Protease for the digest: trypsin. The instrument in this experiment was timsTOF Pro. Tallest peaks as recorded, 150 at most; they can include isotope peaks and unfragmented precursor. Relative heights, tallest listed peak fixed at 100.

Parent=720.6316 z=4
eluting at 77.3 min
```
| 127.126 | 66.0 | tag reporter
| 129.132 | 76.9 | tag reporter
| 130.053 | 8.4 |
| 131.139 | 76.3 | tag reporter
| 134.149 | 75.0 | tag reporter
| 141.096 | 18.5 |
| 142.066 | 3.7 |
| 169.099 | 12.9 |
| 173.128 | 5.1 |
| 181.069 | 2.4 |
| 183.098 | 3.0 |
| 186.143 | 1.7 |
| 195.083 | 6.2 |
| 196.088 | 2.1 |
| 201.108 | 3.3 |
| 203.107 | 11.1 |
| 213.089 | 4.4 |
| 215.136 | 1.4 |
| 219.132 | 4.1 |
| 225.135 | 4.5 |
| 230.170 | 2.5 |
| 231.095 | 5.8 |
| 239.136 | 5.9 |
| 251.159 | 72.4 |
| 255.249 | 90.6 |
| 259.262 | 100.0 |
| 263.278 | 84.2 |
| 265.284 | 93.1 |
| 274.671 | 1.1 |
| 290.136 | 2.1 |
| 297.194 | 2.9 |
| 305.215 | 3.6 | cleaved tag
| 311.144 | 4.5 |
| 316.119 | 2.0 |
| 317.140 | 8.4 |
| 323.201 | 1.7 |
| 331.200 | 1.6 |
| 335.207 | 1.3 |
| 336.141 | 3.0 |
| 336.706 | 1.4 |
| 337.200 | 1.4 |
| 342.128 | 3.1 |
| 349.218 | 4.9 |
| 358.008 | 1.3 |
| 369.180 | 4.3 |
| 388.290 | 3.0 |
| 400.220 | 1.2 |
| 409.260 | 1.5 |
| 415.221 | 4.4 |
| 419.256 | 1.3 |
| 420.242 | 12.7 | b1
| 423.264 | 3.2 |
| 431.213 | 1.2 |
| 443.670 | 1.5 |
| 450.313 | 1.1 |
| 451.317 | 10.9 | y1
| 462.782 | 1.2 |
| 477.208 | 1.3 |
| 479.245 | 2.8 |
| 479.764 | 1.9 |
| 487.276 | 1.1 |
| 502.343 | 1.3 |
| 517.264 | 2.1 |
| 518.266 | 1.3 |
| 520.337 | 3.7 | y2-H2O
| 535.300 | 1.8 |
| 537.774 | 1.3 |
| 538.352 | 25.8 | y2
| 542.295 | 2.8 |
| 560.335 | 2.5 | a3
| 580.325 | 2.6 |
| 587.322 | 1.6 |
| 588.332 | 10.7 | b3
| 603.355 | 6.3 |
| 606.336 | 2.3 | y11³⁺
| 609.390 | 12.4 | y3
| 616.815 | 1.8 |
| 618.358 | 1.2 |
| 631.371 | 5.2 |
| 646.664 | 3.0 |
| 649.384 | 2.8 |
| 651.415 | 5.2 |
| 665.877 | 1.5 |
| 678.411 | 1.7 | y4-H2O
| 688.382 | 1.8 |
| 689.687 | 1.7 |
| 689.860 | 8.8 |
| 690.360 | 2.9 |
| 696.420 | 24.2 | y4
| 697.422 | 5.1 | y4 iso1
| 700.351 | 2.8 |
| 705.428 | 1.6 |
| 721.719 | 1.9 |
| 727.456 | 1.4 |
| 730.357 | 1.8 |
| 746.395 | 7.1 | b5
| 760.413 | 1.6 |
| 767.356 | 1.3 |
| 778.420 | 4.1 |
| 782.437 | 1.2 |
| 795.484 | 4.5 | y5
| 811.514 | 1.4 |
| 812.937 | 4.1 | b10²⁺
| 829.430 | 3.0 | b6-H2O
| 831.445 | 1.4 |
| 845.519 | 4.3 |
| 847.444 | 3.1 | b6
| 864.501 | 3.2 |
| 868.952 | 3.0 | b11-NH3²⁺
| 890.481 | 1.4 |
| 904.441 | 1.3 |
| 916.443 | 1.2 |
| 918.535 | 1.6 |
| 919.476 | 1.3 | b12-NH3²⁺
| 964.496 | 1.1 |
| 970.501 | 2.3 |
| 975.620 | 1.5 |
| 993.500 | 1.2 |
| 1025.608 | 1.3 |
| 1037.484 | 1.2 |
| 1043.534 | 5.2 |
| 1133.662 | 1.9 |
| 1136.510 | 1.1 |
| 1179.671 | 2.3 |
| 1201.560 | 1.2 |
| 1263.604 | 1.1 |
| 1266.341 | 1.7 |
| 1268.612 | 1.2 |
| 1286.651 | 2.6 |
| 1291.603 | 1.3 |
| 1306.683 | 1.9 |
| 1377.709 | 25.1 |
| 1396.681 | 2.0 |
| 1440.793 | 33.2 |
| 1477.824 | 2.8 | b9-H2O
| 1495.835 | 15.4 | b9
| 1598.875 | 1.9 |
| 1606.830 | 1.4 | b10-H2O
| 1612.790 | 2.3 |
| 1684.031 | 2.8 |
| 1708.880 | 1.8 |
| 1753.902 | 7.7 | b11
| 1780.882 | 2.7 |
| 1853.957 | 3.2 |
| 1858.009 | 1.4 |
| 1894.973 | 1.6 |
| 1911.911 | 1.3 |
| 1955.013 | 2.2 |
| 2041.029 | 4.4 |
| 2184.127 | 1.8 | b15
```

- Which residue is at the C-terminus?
  K (lysine).

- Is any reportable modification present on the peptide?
  Yes, it is modified: a TMTpro tag on the N-terminus, a TMTpro tag on K9 and a TMTpro tag on K19.

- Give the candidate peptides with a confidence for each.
  (tmtpro)-DPATGTESK(tmtpro)EETTEVSASK(tmtpro) (prob. 0.90)

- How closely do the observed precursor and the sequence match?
  The calculated m/z is 720.6380, so the error is -8.9 ppm.

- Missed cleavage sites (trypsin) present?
  Missed cleavages: 1; C-terminal to K9.

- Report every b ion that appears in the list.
  b1, b3, b5, b6, b9, b10, b11 and b15.